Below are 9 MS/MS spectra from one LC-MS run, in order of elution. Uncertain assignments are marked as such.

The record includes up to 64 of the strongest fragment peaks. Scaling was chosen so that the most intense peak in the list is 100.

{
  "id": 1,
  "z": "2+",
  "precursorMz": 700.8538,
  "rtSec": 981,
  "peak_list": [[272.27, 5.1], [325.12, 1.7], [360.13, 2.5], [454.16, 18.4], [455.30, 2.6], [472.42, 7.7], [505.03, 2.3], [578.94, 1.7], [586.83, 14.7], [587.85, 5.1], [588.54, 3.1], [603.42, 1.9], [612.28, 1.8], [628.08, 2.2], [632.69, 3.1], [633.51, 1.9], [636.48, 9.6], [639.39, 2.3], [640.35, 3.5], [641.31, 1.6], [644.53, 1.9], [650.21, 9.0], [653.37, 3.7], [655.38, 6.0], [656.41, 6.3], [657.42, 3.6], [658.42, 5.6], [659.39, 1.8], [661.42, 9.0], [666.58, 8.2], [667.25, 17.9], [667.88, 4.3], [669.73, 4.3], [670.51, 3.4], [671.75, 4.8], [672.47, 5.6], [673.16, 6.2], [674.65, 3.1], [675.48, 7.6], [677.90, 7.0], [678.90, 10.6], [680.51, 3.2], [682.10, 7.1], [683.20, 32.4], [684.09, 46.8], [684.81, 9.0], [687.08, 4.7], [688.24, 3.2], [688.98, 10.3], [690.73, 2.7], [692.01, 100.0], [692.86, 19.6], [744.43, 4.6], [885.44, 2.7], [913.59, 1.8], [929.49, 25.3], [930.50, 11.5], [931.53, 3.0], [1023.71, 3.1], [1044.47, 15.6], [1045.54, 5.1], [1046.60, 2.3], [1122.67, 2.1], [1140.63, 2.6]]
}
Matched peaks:
* 360.13 = y_3 +VNK
* 744.43 = y_7
* 929.49 = y_9 +GQ
* 1044.47 = y_10 +N(+0.98)
* 586.83 = y_11^2 +K
* 636.48 = y_12^2 +V
* 1140.63 = b_11
* 454.16 = b_4-H2O
* 639.39 = b_6-H2O
* 640.35 = b_6-NH3
* 1122.67 = b_11-H2O
* 692.01 = p-H2O^2
* 641.31 = b_6-NH3 13C
* 930.50 = y_9 13C
* 1045.54 = y_10 13C
Assignment: EVKN(+0.98)GQGPTEVNK
Confidence: 99%
Close rivals: none found
Monoisotopic mass: 1399.6943 Da
Error: -0.9 ppm
Bond coverage: 7 of 12
Residues whose order the peaks leave open: G5-Q6, G7-E10, N12-K13

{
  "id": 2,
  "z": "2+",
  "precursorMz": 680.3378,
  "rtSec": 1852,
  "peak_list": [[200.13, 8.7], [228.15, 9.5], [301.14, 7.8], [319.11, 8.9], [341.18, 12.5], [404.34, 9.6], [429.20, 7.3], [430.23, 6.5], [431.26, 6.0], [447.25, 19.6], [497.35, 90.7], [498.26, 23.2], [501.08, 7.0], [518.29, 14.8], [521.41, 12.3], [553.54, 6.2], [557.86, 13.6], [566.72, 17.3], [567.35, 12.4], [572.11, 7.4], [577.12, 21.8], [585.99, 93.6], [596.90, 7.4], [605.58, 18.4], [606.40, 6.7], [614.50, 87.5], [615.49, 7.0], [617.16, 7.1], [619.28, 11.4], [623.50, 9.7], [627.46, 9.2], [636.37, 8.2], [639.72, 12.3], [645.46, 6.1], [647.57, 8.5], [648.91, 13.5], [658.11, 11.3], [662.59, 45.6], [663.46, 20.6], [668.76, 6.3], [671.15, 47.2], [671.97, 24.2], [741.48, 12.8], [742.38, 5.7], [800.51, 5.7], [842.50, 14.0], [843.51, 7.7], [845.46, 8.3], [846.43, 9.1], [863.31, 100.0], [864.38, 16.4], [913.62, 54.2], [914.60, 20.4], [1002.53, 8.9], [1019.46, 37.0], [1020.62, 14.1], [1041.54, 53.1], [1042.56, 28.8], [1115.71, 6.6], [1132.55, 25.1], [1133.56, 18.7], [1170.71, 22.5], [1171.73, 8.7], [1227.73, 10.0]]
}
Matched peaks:
* 319.11 = y_3 +EGN
* 447.25 = y_4 +Q
* 518.29 = y_5 +A
* 619.28 = y_6 +T
* 863.31 = y_8 +PM(+15.99)
* 1019.46 = y_9 +R
* 1132.55 = y_10 +L
* 566.72 = y_10^2
* 623.50 = y_11^2 +I
* 228.15 = b_2 +NI
* 341.18 = b_3 +L
* 497.35 = b_4 +R
* 741.48 = b_6 +PM(+15.99)
* 842.50 = b_7 +T
* 913.62 = b_8 +A
* 1041.54 = b_9 +Q
* 521.41 = b_9^2
* 1170.71 = b_10 +E
* 585.99 = b_10^2
* 1227.73 = b_11 +G
* 301.14 = y_3-H2O
* 429.20 = y_4-H2O
* 200.13 = a_2
* 614.50 = b_11^2 or y_11-H2O^2
* 671.15 = p-H2O^2
* 498.26 = b_4 13C
* 742.38 = b_6 13C
* 843.51 = b_7 13C
* 864.38 = y_8 13C
* 914.60 = b_8 13C
* 1020.62 = y_9 13C
* 1042.56 = b_9 13C
* 1133.56 = y_10 13C
* 1171.73 = b_10 13C
Assignment: NILRPM(+15.99)TAQEGN
Confidence: 99%
Close rivals: none found
Monoisotopic mass: 1358.6612 Da
Error: -0.1 ppm
Bond coverage: 10 of 11
Peptide ends: one end was not made by the enzyme
Residues whose order the peaks leave open: P5-M6

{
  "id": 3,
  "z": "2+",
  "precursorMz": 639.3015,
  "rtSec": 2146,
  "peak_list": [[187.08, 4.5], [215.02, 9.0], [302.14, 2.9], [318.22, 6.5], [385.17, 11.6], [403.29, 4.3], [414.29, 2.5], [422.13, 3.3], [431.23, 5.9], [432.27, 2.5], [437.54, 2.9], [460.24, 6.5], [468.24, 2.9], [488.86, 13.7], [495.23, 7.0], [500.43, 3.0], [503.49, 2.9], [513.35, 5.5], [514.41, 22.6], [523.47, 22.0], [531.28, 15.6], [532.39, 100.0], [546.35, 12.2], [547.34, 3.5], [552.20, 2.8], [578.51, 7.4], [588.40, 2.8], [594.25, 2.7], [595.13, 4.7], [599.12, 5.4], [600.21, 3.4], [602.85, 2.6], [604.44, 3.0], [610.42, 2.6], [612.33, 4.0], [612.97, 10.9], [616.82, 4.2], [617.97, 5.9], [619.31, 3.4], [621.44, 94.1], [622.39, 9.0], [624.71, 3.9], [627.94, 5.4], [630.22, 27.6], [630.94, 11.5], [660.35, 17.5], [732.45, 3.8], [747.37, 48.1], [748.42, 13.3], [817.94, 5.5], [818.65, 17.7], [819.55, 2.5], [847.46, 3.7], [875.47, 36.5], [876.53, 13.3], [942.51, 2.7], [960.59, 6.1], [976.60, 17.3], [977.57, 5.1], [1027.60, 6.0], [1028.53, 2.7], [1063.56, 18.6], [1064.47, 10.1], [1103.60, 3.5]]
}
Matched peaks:
* 318.22 = y_2 +E(+14.02)R
* 431.23 = y_3 +L
* 546.35 = y_4 +D
* 660.35 = y_5 +N
* 747.37 = y_6 +S
* 875.47 = y_8 +GA
* 976.60 = y_9 +T
* 488.86 = y_9^2
* 1063.56 = y_10 +S
* 532.39 = y_10^2
* 215.02 = b_2 +DV
* 302.14 = b_3 +S
* 403.29 = b_4 +T
* 460.24 = b_5 +G
* 531.28 = b_6 +A
* 732.45 = b_8 +SN
* 847.46 = b_9 +D
* 960.59 = b_10 +L
* 1103.60 = b_11 +E(+14.02)
* 414.29 = y_3-NH3
* 523.47 = y_10-H2O^2
* 385.17 = b_4-H2O
* 513.35 = b_6-H2O
* 942.51 = b_10-H2O
* 187.08 = a_2
* 630.22 = p-H2O^2
* 547.34 = y_4 13C
* 748.42 = y_6 13C
* 876.53 = y_8 13C
* 977.57 = y_9 13C
* 1064.47 = y_10 13C
Assignment: DVSTGASNDLE(+14.02)R
Confidence: 90%
Close rivals: none found
Monoisotopic mass: 1276.5895 Da
Error: -0.8 ppm
Bond coverage: 10 of 11
Residues whose order the peaks leave open: D1-V2

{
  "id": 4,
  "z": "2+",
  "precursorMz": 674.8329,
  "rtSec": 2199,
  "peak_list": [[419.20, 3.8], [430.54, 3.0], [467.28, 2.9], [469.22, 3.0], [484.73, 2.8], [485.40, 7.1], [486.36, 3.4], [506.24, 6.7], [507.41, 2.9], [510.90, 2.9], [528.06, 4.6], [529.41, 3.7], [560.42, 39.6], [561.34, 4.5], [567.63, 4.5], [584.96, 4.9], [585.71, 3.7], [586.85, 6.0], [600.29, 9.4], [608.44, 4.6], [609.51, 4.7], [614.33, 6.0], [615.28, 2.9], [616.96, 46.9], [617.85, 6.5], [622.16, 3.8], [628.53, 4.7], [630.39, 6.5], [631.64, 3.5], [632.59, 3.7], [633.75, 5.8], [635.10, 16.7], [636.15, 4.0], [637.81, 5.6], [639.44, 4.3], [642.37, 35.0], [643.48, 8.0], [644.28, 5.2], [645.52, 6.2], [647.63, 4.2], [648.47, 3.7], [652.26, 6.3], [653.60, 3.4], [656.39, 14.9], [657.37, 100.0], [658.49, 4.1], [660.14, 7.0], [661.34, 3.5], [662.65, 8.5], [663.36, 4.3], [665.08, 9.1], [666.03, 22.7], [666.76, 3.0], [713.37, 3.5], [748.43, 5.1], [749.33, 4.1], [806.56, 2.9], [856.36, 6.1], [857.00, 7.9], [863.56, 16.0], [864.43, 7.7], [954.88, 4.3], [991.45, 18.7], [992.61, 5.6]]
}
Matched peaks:
* 419.20 = y_3 +M(+15.99)PR
* 506.24 = y_4 +S
* 635.10 = y_5 +E
* 748.43 = y_6 +I
* 863.56 = y_7 +D
* 991.45 = y_8 +Q
* 560.42 = y_9^2 +K
* 616.96 = y_10^2 +I
* 485.40 = b_4
* 600.29 = b_5 +D
* 713.37 = b_6 +I
* 467.28 = b_4-H2O
* 665.08 = p-H2O^2
* 507.41 = y_4 13C
* 636.15 = y_5 13C
* 864.43 = y_7 13C
* 992.61 = y_8 13C
Assignment: DIKQDIESM(+15.99)PR selected as M+1
Confidence: 99%
Close rivals: none found
Monoisotopic mass: 1346.6500 Da
Bond coverage: 8 of 10
Residues whose order the peaks leave open: M9-R11

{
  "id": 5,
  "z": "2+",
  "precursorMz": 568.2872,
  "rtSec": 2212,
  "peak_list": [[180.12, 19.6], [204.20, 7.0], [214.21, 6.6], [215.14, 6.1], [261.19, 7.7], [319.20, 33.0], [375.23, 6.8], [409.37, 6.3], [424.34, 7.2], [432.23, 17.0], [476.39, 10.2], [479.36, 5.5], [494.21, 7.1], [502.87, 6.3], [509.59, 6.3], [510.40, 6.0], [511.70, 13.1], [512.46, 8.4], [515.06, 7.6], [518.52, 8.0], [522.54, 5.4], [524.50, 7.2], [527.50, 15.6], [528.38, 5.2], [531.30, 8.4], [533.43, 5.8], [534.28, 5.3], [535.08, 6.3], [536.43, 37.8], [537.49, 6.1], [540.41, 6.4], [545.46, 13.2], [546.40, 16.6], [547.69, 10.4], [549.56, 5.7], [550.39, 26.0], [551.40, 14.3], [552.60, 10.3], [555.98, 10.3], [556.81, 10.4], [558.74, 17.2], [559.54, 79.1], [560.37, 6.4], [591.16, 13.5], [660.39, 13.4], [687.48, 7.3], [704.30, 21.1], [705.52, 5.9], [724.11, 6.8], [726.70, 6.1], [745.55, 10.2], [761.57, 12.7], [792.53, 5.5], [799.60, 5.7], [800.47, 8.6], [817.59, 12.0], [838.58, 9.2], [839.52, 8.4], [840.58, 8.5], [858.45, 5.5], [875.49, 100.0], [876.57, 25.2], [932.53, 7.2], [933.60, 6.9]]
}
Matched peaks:
* 204.20 = y_2 +GK
* 319.20 = y_3 +N(+0.98)
* 432.23 = y_4 +L
* 545.46 = y_5 +I
* 660.39 = y_6 +D
* 761.57 = y_7 +T
* 875.49 = y_8 +N
* 511.70 = y_9^2 +M(+15.99)
* 261.19 = b_2 +IM(+15.99)
* 375.23 = b_3 +N
* 476.39 = b_4 +T
* 591.16 = b_5 +D
* 704.30 = b_6 +I
* 817.59 = b_7 +L
* 932.53 = b_8 +N(+0.98)
* 858.45 = y_8-NH3
* 687.48 = b_6-NH3
* 800.47 = b_7-NH3
* 559.54 = p-H2O^2
* 876.57 = y_8 13C
Assignment: IM(+15.99)NTDILN(+0.98)GK
Confidence: 99%
Close rivals: none found
Monoisotopic mass: 1134.5591 Da
Error: +0.7 ppm
Bond coverage: 8 of 9
Residues whose order the peaks leave open: G9-K10

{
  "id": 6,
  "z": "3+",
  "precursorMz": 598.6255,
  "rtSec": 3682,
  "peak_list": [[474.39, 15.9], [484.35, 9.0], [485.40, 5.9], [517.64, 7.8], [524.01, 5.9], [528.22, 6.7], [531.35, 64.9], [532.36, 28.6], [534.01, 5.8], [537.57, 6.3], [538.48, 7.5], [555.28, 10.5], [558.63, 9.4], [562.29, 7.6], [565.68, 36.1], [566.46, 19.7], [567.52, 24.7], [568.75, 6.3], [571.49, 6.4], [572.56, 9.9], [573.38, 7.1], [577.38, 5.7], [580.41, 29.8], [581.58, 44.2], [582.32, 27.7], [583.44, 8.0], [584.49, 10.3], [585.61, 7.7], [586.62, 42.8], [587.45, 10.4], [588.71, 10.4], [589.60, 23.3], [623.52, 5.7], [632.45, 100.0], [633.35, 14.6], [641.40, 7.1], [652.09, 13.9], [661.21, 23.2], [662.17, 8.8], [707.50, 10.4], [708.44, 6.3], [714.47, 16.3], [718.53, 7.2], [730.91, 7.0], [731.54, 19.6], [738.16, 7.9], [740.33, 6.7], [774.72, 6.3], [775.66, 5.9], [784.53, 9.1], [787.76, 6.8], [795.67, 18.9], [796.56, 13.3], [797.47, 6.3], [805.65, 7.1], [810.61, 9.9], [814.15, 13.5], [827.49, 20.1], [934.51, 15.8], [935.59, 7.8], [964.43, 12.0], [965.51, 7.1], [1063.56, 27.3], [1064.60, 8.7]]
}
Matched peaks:
* 474.39 = y_4
* 531.35 = y_5 +G
* 632.45 = y_6 +T
* 731.54 = y_7 +V
* 567.52 = y_11^2
* 562.29 = b_5
* 964.43 = b_9
* 1063.56 = b_10 +V
* 581.58 = b_11^2 +V
* 718.53 = b_14^2 +TGD
* 810.61 = b_16^2 +LA
* 714.47 = y_7-NH3
* 652.09 = b_13-H2O^2
* 633.35 = y_6 13C
* 965.51 = b_9 13C
* 1064.60 = b_10 13C
Assignment: N(+0.98)GEM(+15.99)LVSTDVVTGDLAR
Confidence: 95%
Close rivals: none found
Monoisotopic mass: 1792.8513 Da
Error: +1.9 ppm
Bond coverage: 9 of 16
Residues whose order the peaks leave open: N1-L5, S7-D9, L15-A16

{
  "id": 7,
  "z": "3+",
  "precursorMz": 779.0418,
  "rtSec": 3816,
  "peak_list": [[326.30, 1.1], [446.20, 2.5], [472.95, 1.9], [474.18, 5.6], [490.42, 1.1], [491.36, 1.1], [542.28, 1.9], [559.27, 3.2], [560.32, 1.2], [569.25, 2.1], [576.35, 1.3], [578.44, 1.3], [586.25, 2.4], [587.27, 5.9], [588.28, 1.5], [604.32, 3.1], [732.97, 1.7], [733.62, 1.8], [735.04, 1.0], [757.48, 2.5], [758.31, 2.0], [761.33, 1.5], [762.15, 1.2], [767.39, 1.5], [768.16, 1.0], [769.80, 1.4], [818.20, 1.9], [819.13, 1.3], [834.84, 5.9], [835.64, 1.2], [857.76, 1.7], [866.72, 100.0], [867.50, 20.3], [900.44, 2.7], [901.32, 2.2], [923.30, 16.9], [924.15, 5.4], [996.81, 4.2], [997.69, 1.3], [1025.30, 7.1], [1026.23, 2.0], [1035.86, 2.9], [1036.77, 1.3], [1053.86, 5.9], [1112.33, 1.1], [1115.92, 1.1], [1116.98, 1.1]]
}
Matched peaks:
* 866.72 = y_15^2
* 923.30 = y_16^2 +I
* 996.81 = y_17^2 +F
* 1053.86 = y_19^2 +GG
* 604.32 = b_6
* 474.18 = b_5-NH3
* 586.25 = b_6-H2O
* 587.27 = b_6-NH3
* 588.28 = b_6-NH3 13C
Assignment: NN(+0.98)GGFIPGIRPGEPTM(+15.99)DYLNR
Confidence: 75%
Close rivals: N(+0.98)NGGFIPGIRPGEPTM(+15.99)DYLNR [10%]; something unlisted [15%]
The peaks do not settle the modification site.

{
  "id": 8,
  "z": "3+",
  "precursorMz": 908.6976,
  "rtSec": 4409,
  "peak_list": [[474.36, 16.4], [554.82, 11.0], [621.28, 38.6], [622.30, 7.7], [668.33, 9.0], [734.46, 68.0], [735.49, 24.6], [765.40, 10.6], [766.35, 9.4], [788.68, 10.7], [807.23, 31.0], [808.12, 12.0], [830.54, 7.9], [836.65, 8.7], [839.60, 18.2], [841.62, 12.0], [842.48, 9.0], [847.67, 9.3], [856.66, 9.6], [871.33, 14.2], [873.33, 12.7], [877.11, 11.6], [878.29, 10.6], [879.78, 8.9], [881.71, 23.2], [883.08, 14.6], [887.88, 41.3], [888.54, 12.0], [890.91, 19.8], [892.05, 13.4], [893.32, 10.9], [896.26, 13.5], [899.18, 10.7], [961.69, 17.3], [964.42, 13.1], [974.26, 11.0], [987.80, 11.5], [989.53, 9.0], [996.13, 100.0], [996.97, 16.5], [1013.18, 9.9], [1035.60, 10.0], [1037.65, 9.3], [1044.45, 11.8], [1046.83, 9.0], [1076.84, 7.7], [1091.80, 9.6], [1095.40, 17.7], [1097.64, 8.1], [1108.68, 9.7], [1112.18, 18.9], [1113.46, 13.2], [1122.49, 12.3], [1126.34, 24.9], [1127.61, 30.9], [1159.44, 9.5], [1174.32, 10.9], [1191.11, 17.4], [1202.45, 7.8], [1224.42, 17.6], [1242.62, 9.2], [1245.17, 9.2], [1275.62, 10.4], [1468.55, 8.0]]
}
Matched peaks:
* 474.36 = y_4
* 1108.68 = y_9
* 554.82 = y_9^2
* 807.23 = y_13^2
* 871.33 = y_14^2 +E
* 1037.65 = y_17^2 +NM(+15.99)A
* 1159.44 = y_19^2 +ED
* 765.40 = b_6
* 1112.18 = b_9 +M(+15.99)AE
* 621.28 = b_10^2 +E
* 987.80 = b_16^2
* 1044.45 = b_17^2 +L
* 1275.62 = b_21^2
* 734.46 = b_12-H2O^2
* 1035.60 = b_17-H2O^2
* 1095.40 = b_9-NH3 or y_18^2
* 1224.42 = b_10-NH3 or y_20^2
Assignment: YNEEDNM(+15.99)AEEEDMMNLLM(+31.99)EGIR
Confidence: 20%
Close rivals: YNEEDNMAEEEDM(+15.99)MNLLM(+31.99)EGIR [15%]; something unlisted [65%]
The peaks do not settle the modification site.

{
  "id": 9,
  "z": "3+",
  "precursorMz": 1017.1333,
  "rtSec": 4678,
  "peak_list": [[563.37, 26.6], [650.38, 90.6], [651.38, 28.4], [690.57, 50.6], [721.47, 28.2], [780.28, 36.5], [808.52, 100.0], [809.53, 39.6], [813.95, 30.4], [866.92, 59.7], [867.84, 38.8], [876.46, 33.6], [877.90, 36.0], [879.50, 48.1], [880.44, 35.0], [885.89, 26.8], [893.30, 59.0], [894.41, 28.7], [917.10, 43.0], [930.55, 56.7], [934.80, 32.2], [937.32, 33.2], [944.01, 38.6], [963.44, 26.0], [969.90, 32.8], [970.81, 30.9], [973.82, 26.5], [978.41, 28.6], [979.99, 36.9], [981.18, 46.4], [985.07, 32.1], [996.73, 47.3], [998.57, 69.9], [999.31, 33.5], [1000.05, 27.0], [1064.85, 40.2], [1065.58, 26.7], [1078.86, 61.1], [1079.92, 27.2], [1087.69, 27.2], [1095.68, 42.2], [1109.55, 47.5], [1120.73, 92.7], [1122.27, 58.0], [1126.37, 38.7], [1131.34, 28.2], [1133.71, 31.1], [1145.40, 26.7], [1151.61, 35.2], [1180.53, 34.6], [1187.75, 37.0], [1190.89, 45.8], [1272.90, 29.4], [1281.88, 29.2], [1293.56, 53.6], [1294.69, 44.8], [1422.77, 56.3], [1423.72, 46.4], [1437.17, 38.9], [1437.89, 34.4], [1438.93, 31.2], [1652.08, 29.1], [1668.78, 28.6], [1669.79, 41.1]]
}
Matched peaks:
* 563.37 = y_4
* 650.38 = y_5 +S
* 721.47 = y_6 +A
* 808.52 = y_7 +S
* 879.50 = y_8 +A
* 1151.61 = y_11 +SGQ
* 690.57 = y_13^2 +VE
* 877.90 = y_16^2 +EFV
* 934.80 = y_17^2 +I
* 969.90 = y_18^2 +A
* 1272.90 = y_23^2
* 780.28 = b_7
* 893.30 = b_8 +L
* 1109.55 = b_10 +SE
* 1180.53 = b_11 +A
* 1293.56 = b_12 +I
* 1422.77 = b_13 +E
* 1668.78 = b_15 +FV
* 1120.73 = b_21^2
* 1437.17 = b_27^2
* 963.44 = b_9-NH3
* 651.38 = y_5 13C
* 809.53 = y_7 13C
* 880.44 = y_8 13C
* 894.41 = b_8 13C
* 1294.69 = b_12 13C
* 1423.72 = b_13 13C
Assignment: GSDEDEFLSEAIEFVVESGQASASM(+15.99)LQR selected as M+2
Confidence: 99%
Close rivals: none found
Monoisotopic mass: 3046.3713 Da
Bond coverage: 15 of 27
Residues whose order the peaks leave open: G1-D5, E6-F7, S9-E10, F14-V15, V16-E17, S18-Q20, M25-Q27

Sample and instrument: Species of origin: Clostridioides difficile 050-P50-2011. The study examines how Clostridioides difficile adapts to iron limitation and what role the ferric uptake regulator Fur plays, using transcriptomics, proteomics and metabolomics. Wild type and a fur mutant were grown in minimal medium with low (0.2 µM) or high (15 µM) iron and harvested in exponential phase. Enzyme: trypsin. Acquisition: CID on LTQ Orbitrap Elite. The fragment scans are low resolution (about ±0.5 m/z).